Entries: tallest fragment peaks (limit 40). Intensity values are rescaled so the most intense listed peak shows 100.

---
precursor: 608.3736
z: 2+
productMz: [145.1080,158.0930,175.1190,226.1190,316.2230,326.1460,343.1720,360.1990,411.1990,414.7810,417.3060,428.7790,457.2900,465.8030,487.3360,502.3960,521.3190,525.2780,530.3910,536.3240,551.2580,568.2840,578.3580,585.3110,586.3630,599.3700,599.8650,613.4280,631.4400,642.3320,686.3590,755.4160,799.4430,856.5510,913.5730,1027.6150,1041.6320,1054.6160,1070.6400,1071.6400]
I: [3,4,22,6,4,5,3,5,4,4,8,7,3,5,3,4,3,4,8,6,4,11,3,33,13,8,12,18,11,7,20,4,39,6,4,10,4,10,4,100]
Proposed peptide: (itraq4)-K(itraq4)LTPQGQR (firm)
PTMs: an iTRAQ 4-plex tag on the N-terminus and an iTRAQ 4-plex tag on K1
Formula: C47[13C]6H94N16[15N]2O14
Theoretical neutral mass: 1214.7339 Da
Precursor error: -1.0 ppm
Matched intensity: 57%
Protein match: Small ribosomal subunit protein eS19 (Rps19, Q9CZX8)
Protein positions: 122-129
Measured neutral mass: 1214.733 Da
Fragment assignments: cleaved tag (145.1080), y1-17 (158.0930), y1 (175.1190), int. PQ (226.1190), y3-17 (343.1720), y3 (360.1990), int. PQGQ (411.1990), b1 (417.3060), b5^2 (428.7790), b6^2 (457.2900), a2 (502.3960), b7^2 (521.3190), b2 (530.3910), y5-17 (568.2840), y5 (585.3110), precursor-18^2 (599.3700), precursor-17^2 (599.8650), b3-18 (613.4280), b3 (631.4400), y6 (686.3590), y7 (799.4430), b5 (856.5510), b6 (913.5730), b7 (1041.6320)

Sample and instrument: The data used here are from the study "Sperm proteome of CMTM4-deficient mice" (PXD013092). This one is from Mus musculus. Sample conditions: material: sperm; itraq mix: Cmtm4 knockout and wild type. For digestion, trypsin was used. Analysis was carried out on Q Exactive.